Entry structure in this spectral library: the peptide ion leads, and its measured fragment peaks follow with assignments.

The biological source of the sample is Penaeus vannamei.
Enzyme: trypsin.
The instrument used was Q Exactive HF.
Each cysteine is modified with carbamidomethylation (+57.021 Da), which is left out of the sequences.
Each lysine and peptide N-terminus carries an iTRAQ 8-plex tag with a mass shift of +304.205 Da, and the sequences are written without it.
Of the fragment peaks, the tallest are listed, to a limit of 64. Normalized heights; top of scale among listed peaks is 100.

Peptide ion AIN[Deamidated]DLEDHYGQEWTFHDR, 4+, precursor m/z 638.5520
1338.584 | 8.1 y10
1175.516 | 14.8 y9
1076.535 | 24.4 b7
990.444 | 9.1 y7
961.513 | 8.0 b6
916.925 | 5.9
861.402 | 21.6 y6
845.896 | 22.3 b12++
832.454 | 7.5
781.880 | 19.0 b11++ 13C
781.376 | 17.1 b11++
767.375 | 7.1
738.327 | 6.2 y11++
725.858 | 12.5
719.386 | 46.3 b4
718.364 | 6.0
717.346 | 21.5 b10++
689.331 | 7.2 b9++ 13C
688.835 | 7.2 b9++
675.322 | 69.1 y5
658.297 | 5.6 y5-NH3
607.302 | 26.0 b8++
604.360 | 19.1 b3
593.306 | 12.4
574.274 | 63.6 y4
562.347 | 6.7
557.245 | 5.8 y4-NH3
489.331 | 14.9 b2
451.317 | 13.4
427.205 | 43.2 y3
422.689 | 10.5 y6-NH3++
416.156 | 5.6 internal DHY
410.179 | 6.1 y3-NH3
382.136 | 7.9 internal EDH
376.247 | 84.6 b1
338.163 | 6.5 y5++
323.219 | 11.0
305.210 | 14.1 intact tag
290.146 | 17.8 y2
287.640 | 9.2 y4++
253.092 | 15.3 internal DH
229.119 | 6.8 internal IN[Deamidated]
225.098 | 6.4 internal DH-CO
221.194 | 6.2
219.192 | 18.4
214.106 | 17.7 y3++
211.144 | 6.5
201.183 | 18.7
201.123 | 6.0 internal IN[Deamidated]-CO
183.150 | 6.7
175.119 | 55.3 y1
163.112 | 7.3
159.092 | 100.0 imm(W)
157.134 | 8.6
156.077 | 12.7
153.109 | 22.1
145.099 | 15.6
143.099 | 10.0
136.076 | 12.4 imm(Y)
132.081 | 7.3
130.065 | 63.7
110.072 | 77.9 imm(H)
102.056 | 18.1 imm(E)
101.071 | 5.7 imm(Q)
Reliability: very strong, 99%

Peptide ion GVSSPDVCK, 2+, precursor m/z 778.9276
1410.760 | 11.2
1408.770 | 11.4
1392.744 | 8.2
1390.764 | 6.5
1336.670 | 11.8
1334.678 | 9.8
1252.650 | 50.6
1250.686 | 20.5
1249.674 | 5.9
1233.658 | 8.1
1106.550 | 6.3 b8
1104.579 | 5.5
1096.556 | 11.5 y7
1009.512 | 6.8 y6
946.510 | 11.5 b7
922.491 | 19.4 y5
847.441 | 25.9 b6
769.935 | 13.6 p-H2O++
769.444 | 11.6
762.410 | 8.3
761.424 | 8.4
756.959 | 9.6
745.959 | 6.4
710.414 | 15.9 y3
680.399 | 5.3
635.360 | 27.5 b4
634.349 | 16.1
633.346 | 11.5
617.348 | 13.2 b4-H2O
611.345 | 16.1 y2
607.368 | 6.1 a4
548.329 | 15.0 b3
530.317 | 6.7 b3-H2O
519.328 | 6.4
518.319 | 6.4
490.325 | 5.3
461.297 | 32.9 b2
451.313 | 34.9 y1
433.302 | 19.1 a2
420.242 | 17.0
419.248 | 21.4
404.278 | 18.3
362.228 | 41.9 b1
305.207 | 28.9
223.201 | 26.2
221.194 | 68.5
219.193 | 21.0
205.191 | 35.4
203.184 | 100.0
201.182 | 26.6
190.151 | 6.4
186.105 | 7.6
175.119 | 9.2
163.111 | 6.7
159.104 | 20.1
157.097 | 9.7
149.117 | 23.2
147.110 | 56.6
145.110 | 4.8
145.100 | 12.7
143.101 | 8.9
141.093 | 56.1
139.087 | 19.8
110.072 | 6.0
Reliability: very strong, 99%

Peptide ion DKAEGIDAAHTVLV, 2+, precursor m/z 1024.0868
1743.949 | 5.6
1742.970 | 6.0
1481.803 | 5.8
1479.824 | 29.9 b9
1451.842 | 5.6
1408.785 | 13.0 b8
1337.747 | 25.8 b7
1261.644 | 8.4
1222.728 | 6.7 b6
1183.618 | 5.8
1119.568 | 7.1
1052.622 | 11.2 b4
1015.084 | 11.5 p-H2O++
965.549 | 17.7 b13++
923.578 | 8.0 b3
919.505 | 8.6
918.513 | 6.4
909.005 | 25.2 b12++
899.998 | 42.9 b12-H2O++
895.003 | 9.1
886.000 | 16.3
859.469 | 41.1 b11++
852.540 | 7.5 b2
850.464 | 100.0 b11-H2O++
849.967 | 12.1
845.472 | 12.9
837.459 | 52.9
836.467 | 14.3
808.945 | 60.2 b10++
806.419 | 11.3
799.932 | 6.1 b10-H2O++
794.947 | 48.4
750.376 | 8.3
740.415 | 79.1 b9++
739.915 | 8.0
726.418 | 6.2
704.897 | 48.4 b8++
704.400 | 5.7
693.331 | 6.1
669.379 | 40.9 b7++
568.347 | 11.3 y5
550.337 | 8.5 y5-H2O
451.328 | 5.9
420.238 | 46.9 b1
338.183 | 8.0 internal HTV
323.219 | 12.6
305.209 | 13.4
239.114 | 21.1 internal HT
231.171 | 6.2 y2
221.194 | 7.3
221.103 | 8.4 internal HT-H2O
219.192 | 41.9
205.191 | 6.2
203.183 | 10.8
201.182 | 46.9
175.119 | 8.3
163.111 | 8.6
147.110 | 6.3
145.110 | 7.5
145.099 | 19.7
143.110 | 8.8
143.101 | 11.7
141.093 | 7.2
110.072 | 73.0 imm(H)
Reliability: very strong, 99%

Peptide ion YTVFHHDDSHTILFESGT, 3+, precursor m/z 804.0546
1187.641 | 18.4
1186.641 | 13.0
952.518 | 13.8 b5
870.430 | 12.7 b12-H2O++
822.886 | 15.8 b11++
815.465 | 21.6 b4
813.884 | 59.9 b11-H2O++
800.878 | 26.1
772.363 | 23.1 b10++
763.360 | 12.2 b10-H2O++
758.362 | 21.8
703.831 | 12.6 b9++
694.829 | 12.4 b9-H2O++
668.393 | 20.5 b3
660.319 | 25.7 b8++
624.314 | 19.3
586.624 | 17.2
580.955 | 22.8
580.617 | 17.4
577.288 | 17.9
571.289 | 24.8
548.928 | 83.7
542.924 | 100.0
539.595 | 12.3
534.250 | 37.7
533.594 | 25.2
515.245 | 31.1
505.914 | 37.7
468.272 | 30.1 b1
451.314 | 52.0
434.251 | 13.4
418.291 | 57.4
404.275 | 22.4
376.242 | 12.6
357.140 | 11.7
323.218 | 29.4
317.170 | 16.0
305.207 | 39.8
277.119 | 18.8
261.160 | 13.6
253.078 | 19.6
249.124 | 11.5
246.108 | 41.8 y3-H2O
233.165 | 15.8
223.201 | 17.7
221.194 | 43.1
219.192 | 46.4
205.190 | 18.8
203.184 | 56.8
201.182 | 50.7
177.087 | 12.8 y2
175.119 | 37.4
172.124 | 39.2
163.111 | 15.4
159.104 | 18.1
159.076 | 28.2 y2-H2O
149.116 | 13.4
147.110 | 58.5
145.099 | 28.3
143.101 | 17.7
141.093 | 56.4
139.087 | 13.5
136.076 | 37.8 imm(Y)
110.072 | 90.9 imm(H)
Reliability: very strong, 99%